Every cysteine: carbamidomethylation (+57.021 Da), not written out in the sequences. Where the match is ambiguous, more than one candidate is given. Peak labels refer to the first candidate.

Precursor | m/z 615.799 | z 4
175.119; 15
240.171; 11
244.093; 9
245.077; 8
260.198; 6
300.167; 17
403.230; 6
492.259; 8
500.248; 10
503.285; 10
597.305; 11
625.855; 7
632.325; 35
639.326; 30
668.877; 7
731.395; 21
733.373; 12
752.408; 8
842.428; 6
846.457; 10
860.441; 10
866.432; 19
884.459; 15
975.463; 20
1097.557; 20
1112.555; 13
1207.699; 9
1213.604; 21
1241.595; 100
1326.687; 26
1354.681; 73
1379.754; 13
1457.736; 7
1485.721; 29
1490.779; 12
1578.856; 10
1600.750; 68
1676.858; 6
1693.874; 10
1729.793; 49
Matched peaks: 260.198 [y2 +LK]; 503.285 [y4 +NE]; 632.325 [y5 +E]; 731.395 [y6 +V]; 860.441 [y7 +E]; 975.463 [y8 +D]; 500.248 [b4]; 884.459 [b7 +IRD]; 1112.555 [b9 +PM]; 1241.595 [b10 +E]; 1354.681 [b11 +L]; 1485.721 [b12 +M]; 1600.750 [b13 +D]; 1729.793 [b14 +E]; 842.428 [y7-H2O]; 752.408 [b6-NH3]; 1213.604 [a10]; 1326.687 [a11]; 1457.736 [a12]; 244.093 [internal EN]; 245.077 [internal DE]
Putative peptide: LDRDIRDPMELMDEVENELK
Certainty: 0.99
Mods: none
Molecular formula: C102H170N28O38S2
Bond coverage: 11 of 19
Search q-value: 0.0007
Precursor neutral mass: 2459.167 Da
Order taken from the database: L1-D4, I5-D7, P8-M9, N17-E18, L19-K20

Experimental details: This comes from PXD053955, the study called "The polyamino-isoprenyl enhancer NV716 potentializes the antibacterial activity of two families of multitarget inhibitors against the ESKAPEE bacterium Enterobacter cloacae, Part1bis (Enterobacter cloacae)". Sample from Enterobacter cloacae. Sample details: strain: ATCC 23355; material: cell lysate; extract: streptavidin enrichment of click-labelled proteins. The peptides result from digestion with trypsin. These spectra were measured on Q Exactive Plus. Note that fragments of known charge are reported as if singly charged.